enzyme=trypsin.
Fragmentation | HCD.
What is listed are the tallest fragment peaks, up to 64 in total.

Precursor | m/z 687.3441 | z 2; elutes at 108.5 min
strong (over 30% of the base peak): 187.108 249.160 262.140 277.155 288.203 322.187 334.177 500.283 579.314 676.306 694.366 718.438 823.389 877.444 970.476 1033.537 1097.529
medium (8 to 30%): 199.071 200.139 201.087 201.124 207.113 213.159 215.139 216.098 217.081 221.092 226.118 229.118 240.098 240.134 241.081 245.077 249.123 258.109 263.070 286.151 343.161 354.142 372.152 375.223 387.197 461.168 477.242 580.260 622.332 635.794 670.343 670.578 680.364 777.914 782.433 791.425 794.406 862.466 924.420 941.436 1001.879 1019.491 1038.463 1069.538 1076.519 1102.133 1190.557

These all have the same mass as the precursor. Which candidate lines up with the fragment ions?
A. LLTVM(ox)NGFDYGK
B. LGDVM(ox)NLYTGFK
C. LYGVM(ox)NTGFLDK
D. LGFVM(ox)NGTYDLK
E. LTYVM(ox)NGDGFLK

C fits best.

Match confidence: very strong
Ion assignments: y2 (262.14), y3 (375.22), y5 (579.31), y6 (680.36), y7 (794.41), y8 (941.44), y10 (1097.53), b2 (277.16), b3 (334.18), y8-CH4SO (877.44), y8-NH3 (924.42), y10-CH4SO (1033.54), b6-H2O (676.31), a2 (249.16)
Likely interfering peptide: EAYDM(ox)YGM(ox)VFEGHPDLR, 3+, precursor 687.96. Ions: b2 (201.09), y2 (288.20), y4 (500.28), y6 (694.37), y8 (970.48), y9 (1069.54)